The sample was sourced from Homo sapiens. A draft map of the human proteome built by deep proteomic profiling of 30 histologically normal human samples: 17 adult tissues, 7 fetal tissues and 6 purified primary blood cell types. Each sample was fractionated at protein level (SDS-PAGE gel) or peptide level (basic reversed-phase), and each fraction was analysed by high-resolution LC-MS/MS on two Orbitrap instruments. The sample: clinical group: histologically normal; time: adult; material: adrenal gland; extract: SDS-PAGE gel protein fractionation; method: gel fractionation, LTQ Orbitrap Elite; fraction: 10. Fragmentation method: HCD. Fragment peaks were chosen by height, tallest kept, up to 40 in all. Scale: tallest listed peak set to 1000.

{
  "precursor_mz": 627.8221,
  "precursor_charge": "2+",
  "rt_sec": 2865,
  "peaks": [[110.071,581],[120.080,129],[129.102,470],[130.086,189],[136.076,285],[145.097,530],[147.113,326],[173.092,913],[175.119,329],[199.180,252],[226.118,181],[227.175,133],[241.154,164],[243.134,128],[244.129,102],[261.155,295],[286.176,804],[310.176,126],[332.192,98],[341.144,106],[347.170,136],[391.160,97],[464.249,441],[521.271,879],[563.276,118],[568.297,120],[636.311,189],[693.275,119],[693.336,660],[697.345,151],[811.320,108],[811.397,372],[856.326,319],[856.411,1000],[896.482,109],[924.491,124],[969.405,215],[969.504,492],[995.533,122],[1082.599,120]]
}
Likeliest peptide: TAILYGN[Deamidated]GPGYK
Estimated confidence: firm, 99%
Mods: deamidation on N7
Molecular formula: C58H87N13O18
Calculated mass: 1253.6292 Da
Explained intensity: 44%
Source protein: Alkaline phosphatase, tissue-nonspecific isozyme (ALPL, P05186)
Position in protein: 411-422
Species: Homo sapiens
Order not fixed by the main ion series: T1-A2, L4-N7, P9-G10
Peak assignments: b2 173.092, y5 521.271, b3 286.176, a2 145.097, y1-H2O 129.102, y4 464.249, y1 147.113, immonium Y 136.076, internal IL-CO 199.180, y1-NH3 130.086, internal IL 227.175, y2 310.176